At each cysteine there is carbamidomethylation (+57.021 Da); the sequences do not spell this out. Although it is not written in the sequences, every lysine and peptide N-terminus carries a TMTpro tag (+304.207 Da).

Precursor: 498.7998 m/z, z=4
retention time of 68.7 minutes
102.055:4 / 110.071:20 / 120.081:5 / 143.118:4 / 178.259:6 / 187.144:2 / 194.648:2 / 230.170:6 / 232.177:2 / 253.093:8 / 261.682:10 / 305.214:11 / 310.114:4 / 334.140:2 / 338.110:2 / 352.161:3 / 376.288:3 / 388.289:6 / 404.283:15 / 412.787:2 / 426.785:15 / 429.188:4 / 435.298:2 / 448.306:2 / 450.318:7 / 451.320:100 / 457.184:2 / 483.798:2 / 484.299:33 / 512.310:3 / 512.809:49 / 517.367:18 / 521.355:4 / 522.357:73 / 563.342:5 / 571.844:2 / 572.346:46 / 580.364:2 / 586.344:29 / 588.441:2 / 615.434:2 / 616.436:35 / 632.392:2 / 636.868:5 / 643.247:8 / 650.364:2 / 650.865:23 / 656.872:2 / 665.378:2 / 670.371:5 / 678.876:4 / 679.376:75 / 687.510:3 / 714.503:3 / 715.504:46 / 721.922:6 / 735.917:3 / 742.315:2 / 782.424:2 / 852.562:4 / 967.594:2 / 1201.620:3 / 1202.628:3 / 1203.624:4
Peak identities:
451.320 → y1
522.357 → y2
261.682 → y2(2+)
404.283 → b1
517.367 → b2
616.436 → b3
715.504 → b4
852.562 → b5
426.785 → b5(2+)
967.594 → b6
484.299 → b6(2+)
512.809 → b7(2+)
586.344 → b8(2+)
650.865 → b9(2+)
679.376 → b10(2+)
735.917 → b11(2+)
670.371 → b10-H2O(2+)
376.288 → a1
588.441 → a3
687.510 → a4
253.093 → internal-HD
310.114 → internal-HDG
334.140 → internal-GFE
352.161 → internal-VHD
457.184 → internal-HDGF
102.055 → imm. E
110.071 → imm. H
120.081 → imm. F
305.214 → whole tag
Proposed peptides:
1) VLVVHDGFEGLAK | 99%
Modifications: only the fixed ones; Calculated mass: 1991.1701 Da; Protein match: ATP-dependent 6-phosphofructokinase, muscle type (Pfkm, P47857); Residues: 433-445; Taxon: Mus musculus; Measured neutral mass: 1991.170 Da; Stretches of unproven order: none

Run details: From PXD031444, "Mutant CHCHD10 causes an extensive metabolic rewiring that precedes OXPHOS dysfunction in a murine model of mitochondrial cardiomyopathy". The sample originates from Mus musculus. The sample: material: heart. Protein cleavage by trypsin. Acquisition details: instrument Orbitrap Fusion Lumos, fragmentation HCD.